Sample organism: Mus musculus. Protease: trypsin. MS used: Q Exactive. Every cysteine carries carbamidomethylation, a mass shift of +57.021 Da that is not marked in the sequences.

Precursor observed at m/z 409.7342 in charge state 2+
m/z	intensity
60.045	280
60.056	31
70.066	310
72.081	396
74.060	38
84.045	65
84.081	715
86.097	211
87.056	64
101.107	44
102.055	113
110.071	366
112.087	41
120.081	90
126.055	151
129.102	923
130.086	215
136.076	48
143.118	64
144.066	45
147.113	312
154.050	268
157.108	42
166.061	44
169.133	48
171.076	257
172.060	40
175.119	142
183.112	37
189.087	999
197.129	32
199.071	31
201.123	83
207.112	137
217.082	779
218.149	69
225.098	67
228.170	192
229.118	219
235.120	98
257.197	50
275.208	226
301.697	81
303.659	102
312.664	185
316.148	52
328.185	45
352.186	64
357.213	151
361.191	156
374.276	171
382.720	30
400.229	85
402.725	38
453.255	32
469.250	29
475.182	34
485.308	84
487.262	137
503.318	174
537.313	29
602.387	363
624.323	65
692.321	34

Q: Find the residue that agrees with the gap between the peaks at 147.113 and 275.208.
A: The residue matching the gap of 128.095 is lysine (K), residue mass 128.095.

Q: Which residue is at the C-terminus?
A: Residue: lysine (K).

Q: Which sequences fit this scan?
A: SEVEVKK, almost certain, 99%

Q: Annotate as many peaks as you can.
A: 60.045 a1, 72.081 imm V, 84.045 imm E-H2O, 84.081 imm K-NH3, 101.107 imm K, 102.055 imm E, 129.102 y1-H2O, 130.086 y1-NH3, 147.113 y1, 189.087 a2, 199.071 b2-H2O, 201.123 internal EV-CO, 217.082 b2, 228.170 internal VK, 229.118 internal EV, 257.197 y2-H2O, 275.208 y2, 301.697 y5^2+, 316.148 b3, 328.185 internal VEV, 357.213 y6-H2O^2+, 374.276 y3, 485.308 y4-H2O, 503.318 y4, 602.387 y5

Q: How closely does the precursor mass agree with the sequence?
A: The calculated value is m/z 409.7345, and the resulting error is -0.8 ppm.

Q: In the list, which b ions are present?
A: b2 and b3.

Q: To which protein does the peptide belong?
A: Betaine--homocysteine S-methyltransferase 1 (Bhmt, O35490), residues 133 to 139; number of other genes with the same peptide: 1.